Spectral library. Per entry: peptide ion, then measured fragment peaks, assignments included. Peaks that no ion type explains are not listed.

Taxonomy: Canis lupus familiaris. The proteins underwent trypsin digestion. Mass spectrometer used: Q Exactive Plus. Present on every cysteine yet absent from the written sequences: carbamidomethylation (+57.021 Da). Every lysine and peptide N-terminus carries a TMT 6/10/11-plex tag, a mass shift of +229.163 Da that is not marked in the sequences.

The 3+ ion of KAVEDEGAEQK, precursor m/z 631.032
[101.071,6.5] [immonium Q]
[102.056,8.1] [immonium E]
[230.170,100.0] [intact tag]
[294.219,6.0] [b_1++]
[329.734,19.0] [b_2++]
[376.275,37.0] [y_1]
[379.270,10.7] [b_3++]
[443.793,15.0] [b_4++]
[487.307,4.6] [y_2-NH3]
[501.305,47.0] [b_5++]
[504.334,10.1] [y_2]
[565.826,10.3] [b_6++]
[587.427,6.7] [b_1]
[594.337,20.8] [b_7++]
[625.026,8.2] [parent-H2O+++]
[625.355,12.9] [parent-NH3+++]
[633.376,6.0] [y_3]
[694.375,8.6] [b_9++]
[704.420,4.2] [y_4]
[761.433,8.8] [y_5]
[890.472,8.6] [y_6]
[1001.599,7.4] [b_5]
Reliability: 0.99

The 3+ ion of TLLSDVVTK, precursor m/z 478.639
[173.128,4.2] [int(LS-CO)]
[201.124,3.3] [int(LS)]
[203.066,5.4] [int(SD)]
[230.170,45.8] [intact tag]
[302.134,5.8] [int(SDV)]
[303.223,5.0] [a_1]
[331.218,24.5] [b_1]
[376.276,42.7] [y_1]
[416.303,4.6] [a_2]
[426.291,3.2] [b_2-H2O]
[444.301,38.2] [b_2]
[529.395,2.4] [a_3]
[557.386,20.2] [b_3]
[576.392,24.2] [y_3]
[626.408,7.6] [b_4-H2O]
[644.419,8.5] [b_4]
[741.435,5.4] [b_5-H2O]
[759.445,100.0] [b_5]
[830.514,3.5] [a_6]
[858.508,10.1] [b_6]
Reliability: 0.99